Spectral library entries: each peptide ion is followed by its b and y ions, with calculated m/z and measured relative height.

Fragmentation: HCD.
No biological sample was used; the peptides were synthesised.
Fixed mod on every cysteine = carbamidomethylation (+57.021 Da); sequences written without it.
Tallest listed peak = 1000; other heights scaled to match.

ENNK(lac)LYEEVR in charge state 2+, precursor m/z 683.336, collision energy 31
175.1190 466 y1, 244.0928 165 b2, 274.1874 374 y2, 336.1716 5 b5++
358.1357 80 b3, 403.2299 251 y3, 504.7717 38 y7++, 532.2725 382 y4
558.2518 177 b4, 561.7931 31 y8++, 596.2800 16 b9++, 671.3359 54 b5
695.3359 1000 y5, 808.4199 786 y6, 834.3992 20 b6, 963.4418 5 b7
1008.5360 250 y7, 1122.5790 143 y8

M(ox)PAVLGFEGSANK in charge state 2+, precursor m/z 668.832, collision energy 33
147.1128 112 y1, 261.1557 176 y2, 332.1928 60 y3, 476.2463 188 y5
528.2850 34 b5, 585.3065 11 b6, 752.3574 87 y7, 809.3788 1000 y8
918.4390 7 b9

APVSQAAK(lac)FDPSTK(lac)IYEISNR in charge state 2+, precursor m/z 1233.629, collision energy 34
169.0972 128 b2, 175.1190 182 y1, 268.1656 101 b3, 376.1939 110 y3
483.2562 117 b5, 489.2780 108 y4, 554.2933 188 b6, 618.3206 63 y5
781.3839 125 y6, 825.4465 77 b8, 894.4680 97 y7, 1379.7166 1000 y11
1494.7434 260 y12, 1641.8119 180 y13, 1841.9280 91 y14, 1912.9651 97 y15

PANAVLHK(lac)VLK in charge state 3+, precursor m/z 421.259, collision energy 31
147.1128 1000 y1, 169.0972 625 b2, 260.1969 282 y2, 283.1401 192 b3
348.7238 394 y5++, 352.1979 325 b7++, 354.1772 394 b4, 405.2658 83 y6++
452.2560 539 b8++, 453.2456 324 b5, 454.8000 48 y7++, 490.3186 209 y8++
501.7902 99 b9++, 547.3400 226 y9++, 558.3322 9 b10++, 559.3813 273 y4
566.3297 117 b6, 582.8586 454 y10++, 696.4403 426 y5, 703.3886 85 b7
809.5244 238 y6, 903.5047 33 b8, 908.5928 89 y7, 979.6299 43 y8
1002.5731 76 b9

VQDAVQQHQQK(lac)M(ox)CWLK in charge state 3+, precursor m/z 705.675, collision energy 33
147.1128 867 y1, 228.1343 1000 b2, 260.1969 321 y2, 343.1612 397 b3
414.1983 336 b4, 446.2762 239 y3, 605.2914 36 y8++, 673.8209 108 y9++
753.3422 298 y5

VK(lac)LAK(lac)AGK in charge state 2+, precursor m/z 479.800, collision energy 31
147.1128 406 y1, 204.1343 152 y2, 275.1714 143 y3, 300.1918 492 b2
413.2758 59 b3, 430.2660 371 y7++, 475.2875 265 y4, 484.3130 14 b4
546.3246 250 y5, 659.4086 1000 y6, 859.5247 273 y7

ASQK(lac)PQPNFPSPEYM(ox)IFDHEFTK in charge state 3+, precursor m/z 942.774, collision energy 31
147.1128 491 y1, 198.1181 173 y3++, 244.1292 87 b4++, 248.1605 213 y2
287.1350 184 b3, 395.2289 39 y3, 405.2112 112 b7++, 462.2327 232 b8++
487.2511 1000 b4, 518.7585 79 y8++, 592.2762 359 y9++, 661.3304 510 y5
776.3574 297 y6, 786.8556 206 y12++, 878.8980 323 y14++, 923.4258 492 y7
952.4322 259 y15++, 1025.9825 74 b17++, 1057.9800 600 y17++, 1070.5265 136 b9
1122.0093 36 y18++, 1170.5358 230 y19++, 1183.5452 115 y9, 1270.5938 18 y20++
1340.6049 58 b22++, 1346.6085 156 y10, 1475.6511 30 y11, 1572.7039 289 y12
1643.7700 80 b14, 1756.7887 16 y14

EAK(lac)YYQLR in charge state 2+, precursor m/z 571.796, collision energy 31
175.1190 233 y1, 201.0870 48 b2, 288.2030 168 y2, 290.1661 4 y4++
371.6978 8 y5++, 401.2031 199 b3, 416.2616 285 y3, 471.7558 78 y6++
507.2744 14 y7++, 564.2664 11 b4, 579.3250 736 y4, 727.3297 2 b5
742.3882 1000 y5, 942.5043 160 y6, 968.4724 1 b7, 1013.5414 17 y7

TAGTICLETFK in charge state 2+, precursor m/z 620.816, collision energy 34
147.1128 310 y1, 173.0921 770 b2, 230.1135 244 b3, 294.1812 189 y2
331.1612 106 b4, 395.2289 384 y3, 455.7388 71 y7++, 506.2626 76 y8++
524.2715 257 y4, 637.3555 288 y5, 797.3862 950 y6, 910.4703 589 y7
1011.5179 193 y8, 1068.5394 1000 y9, 1139.5765 118 y10

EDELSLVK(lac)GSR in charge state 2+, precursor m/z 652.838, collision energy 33
175.1190 311 y1, 245.0768 246 b2, 319.1725 337 y3, 374.1194 224 b3
487.2035 25 b4, 519.2885 438 y4, 618.3569 467 y5, 731.4410 322 y6
818.4730 1000 y7, 931.5571 245 y8, 986.5041 91 b8, 1060.5997 124 y9

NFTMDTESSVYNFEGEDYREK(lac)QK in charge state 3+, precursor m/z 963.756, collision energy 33
147.1128 383 y1, 262.1186 1000 b2, 275.1714 119 y2, 363.1663 382 b3
475.2875 165 y3, 750.8519 99 y11++, 760.4312 111 y5, 889.4050 334 y13++
923.4945 360 y6, 938.9392 135 y14++, 1025.9713 457 y16++, 1038.5215 177 y7
1090.4926 250 y17++, 1141.0164 205 y18++, 1198.5299 438 y19++, 1224.5854 604 y9
1264.0500 129 y20++, 1353.6281 392 y10, 1500.6965 305 y11, 1614.7394 437 y12
1777.8027 363 y13